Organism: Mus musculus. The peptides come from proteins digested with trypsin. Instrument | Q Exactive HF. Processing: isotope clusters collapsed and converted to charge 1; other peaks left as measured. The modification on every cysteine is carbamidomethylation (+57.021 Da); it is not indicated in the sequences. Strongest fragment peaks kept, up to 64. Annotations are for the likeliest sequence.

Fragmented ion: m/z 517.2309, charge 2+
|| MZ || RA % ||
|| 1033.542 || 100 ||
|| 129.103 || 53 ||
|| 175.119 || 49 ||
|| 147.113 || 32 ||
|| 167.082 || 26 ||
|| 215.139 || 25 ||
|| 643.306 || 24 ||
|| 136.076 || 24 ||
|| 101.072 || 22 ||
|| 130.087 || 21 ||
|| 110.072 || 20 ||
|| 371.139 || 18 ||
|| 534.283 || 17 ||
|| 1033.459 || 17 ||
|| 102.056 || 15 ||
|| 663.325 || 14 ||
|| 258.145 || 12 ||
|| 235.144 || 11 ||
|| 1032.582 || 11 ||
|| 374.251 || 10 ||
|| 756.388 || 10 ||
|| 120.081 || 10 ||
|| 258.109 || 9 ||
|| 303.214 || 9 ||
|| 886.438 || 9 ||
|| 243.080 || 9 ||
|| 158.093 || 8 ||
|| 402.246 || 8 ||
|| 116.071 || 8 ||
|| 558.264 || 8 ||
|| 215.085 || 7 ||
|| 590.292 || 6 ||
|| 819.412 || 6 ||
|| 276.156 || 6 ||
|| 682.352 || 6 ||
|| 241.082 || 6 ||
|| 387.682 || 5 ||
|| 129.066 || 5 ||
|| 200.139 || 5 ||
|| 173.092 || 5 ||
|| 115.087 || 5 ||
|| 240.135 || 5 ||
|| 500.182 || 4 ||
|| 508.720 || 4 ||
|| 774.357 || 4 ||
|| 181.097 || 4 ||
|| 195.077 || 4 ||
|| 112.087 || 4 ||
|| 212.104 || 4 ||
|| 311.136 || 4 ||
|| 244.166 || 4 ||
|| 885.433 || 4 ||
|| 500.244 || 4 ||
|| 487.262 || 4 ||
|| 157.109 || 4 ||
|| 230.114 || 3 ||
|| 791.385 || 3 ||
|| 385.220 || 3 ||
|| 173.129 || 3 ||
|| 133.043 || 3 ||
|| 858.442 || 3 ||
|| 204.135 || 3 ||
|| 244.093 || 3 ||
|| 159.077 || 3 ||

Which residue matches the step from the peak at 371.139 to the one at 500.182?
The gap comes to 129.043. The residue that fits is glutamate (E), residue mass 129.043.

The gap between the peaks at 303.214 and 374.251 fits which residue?
Gap: 71.037 | Match: alanine (A) | Residue mass: 71.037

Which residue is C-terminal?
That is arginine (R).

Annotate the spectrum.
175.119 is y1; 303.214 is y2; 374.251 is y3; 534.283 is y4; 663.325 is y5; 791.385 is y6; 243.080 is b2; 371.139 is b3; 500.182 is b4; 157.109 is y1-H2O; 158.093 is y1-NH3; 774.357 is y6-NH3; 387.682 is y6-NH3^2; 215.085 is a2; 508.720 is parent-NH3^2; 1033.459 is parent; 101.072 is immonium Q; 102.056 is immonium E; 112.087 is immonium R-NH3; 133.043 is immonium C(cam)

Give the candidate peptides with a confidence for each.
(pyro)-QMQECAKR - 99%